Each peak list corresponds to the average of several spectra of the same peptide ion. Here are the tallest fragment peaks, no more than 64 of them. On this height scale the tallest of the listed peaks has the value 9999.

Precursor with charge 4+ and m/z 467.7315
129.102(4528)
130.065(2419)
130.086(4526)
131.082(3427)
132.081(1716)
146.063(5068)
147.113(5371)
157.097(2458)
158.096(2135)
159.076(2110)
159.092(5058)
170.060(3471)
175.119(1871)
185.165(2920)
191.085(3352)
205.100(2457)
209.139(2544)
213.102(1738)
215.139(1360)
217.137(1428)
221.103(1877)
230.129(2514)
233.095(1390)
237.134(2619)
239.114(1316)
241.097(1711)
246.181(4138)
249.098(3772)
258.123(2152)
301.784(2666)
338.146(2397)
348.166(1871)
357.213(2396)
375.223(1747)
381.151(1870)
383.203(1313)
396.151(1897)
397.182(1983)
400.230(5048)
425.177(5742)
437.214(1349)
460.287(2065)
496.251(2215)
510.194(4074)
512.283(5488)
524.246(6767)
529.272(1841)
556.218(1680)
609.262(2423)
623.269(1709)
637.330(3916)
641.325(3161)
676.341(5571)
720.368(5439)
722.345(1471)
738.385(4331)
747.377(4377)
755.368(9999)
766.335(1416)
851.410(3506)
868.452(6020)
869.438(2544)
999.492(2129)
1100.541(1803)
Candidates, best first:
#1 MSAEHVLTMLNEHEVK	0.99
Chemical formula: C79H130N22O26S2 | Theoretical neutral mass: 1866.8968 Da | Intensity explained: 39% | Bond coverage: 10 of 15
Peaks accounted for: y1 147.113 | y2 246.181 | y3 375.223 | y4 512.283 | y5 641.325 | y6 755.368 | y7 868.452 | y8 999.492 | y9 1100.541 | b5 556.218 | y1-H2O 129.102 | y1-NH3 130.086 | y3-H2O 357.213 | b8-H2O 851.410 | a2 191.085 | internal-AEH 338.146 | internal-NEH 381.151 | internal-EHE 396.151 | internal-SAEH 425.177 | internal-AEHV 437.214 | internal-NEHE 510.194

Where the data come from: Sample species: Escherichia coli. Fragmentation was carried out by HCD.